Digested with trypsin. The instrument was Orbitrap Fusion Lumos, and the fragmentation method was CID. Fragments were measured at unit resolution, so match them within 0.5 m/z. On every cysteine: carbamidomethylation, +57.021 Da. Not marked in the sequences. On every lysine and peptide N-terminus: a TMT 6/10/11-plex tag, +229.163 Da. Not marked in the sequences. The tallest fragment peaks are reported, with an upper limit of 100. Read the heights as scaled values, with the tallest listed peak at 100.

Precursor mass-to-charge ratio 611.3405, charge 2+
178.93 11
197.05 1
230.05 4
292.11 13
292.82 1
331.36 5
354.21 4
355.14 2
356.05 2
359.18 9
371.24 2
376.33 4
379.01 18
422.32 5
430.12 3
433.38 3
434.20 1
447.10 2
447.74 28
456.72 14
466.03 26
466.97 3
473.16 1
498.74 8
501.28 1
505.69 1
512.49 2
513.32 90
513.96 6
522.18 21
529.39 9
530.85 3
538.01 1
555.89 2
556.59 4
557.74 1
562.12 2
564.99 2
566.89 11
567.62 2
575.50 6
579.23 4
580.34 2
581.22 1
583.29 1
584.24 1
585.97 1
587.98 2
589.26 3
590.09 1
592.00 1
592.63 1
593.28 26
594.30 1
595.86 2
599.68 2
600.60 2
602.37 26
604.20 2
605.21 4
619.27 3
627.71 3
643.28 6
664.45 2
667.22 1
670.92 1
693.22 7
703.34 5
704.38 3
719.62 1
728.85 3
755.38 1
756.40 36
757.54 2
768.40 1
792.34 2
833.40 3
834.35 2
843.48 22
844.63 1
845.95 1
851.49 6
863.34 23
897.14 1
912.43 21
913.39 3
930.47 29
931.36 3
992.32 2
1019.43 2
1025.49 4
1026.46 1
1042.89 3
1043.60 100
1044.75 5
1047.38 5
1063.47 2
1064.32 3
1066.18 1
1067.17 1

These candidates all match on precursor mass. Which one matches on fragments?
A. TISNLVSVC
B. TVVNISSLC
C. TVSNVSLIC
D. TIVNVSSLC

Candidate B.

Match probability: 99%
Ions assigned: 178.93 y1; 292.11 y2; 379.01 y3; 430.12 b2; 466.03 y4; 466.97 y4 13C; 529.39 b3; 579.23 y5; 580.34 y5 13C; 602.37 parent-H2O^2; 643.28 b4; 693.22 y6; 756.40 b5; 757.54 b5 13C; 792.34 y7; 843.48 b6; 844.63 b6 13C; 912.43 b7-H2O; 930.47 b7; 931.36 b7 13C; 1025.49 b8-H2O; 1026.46 b8-H2O 13C; 1043.60 b8; 1044.75 b8 13C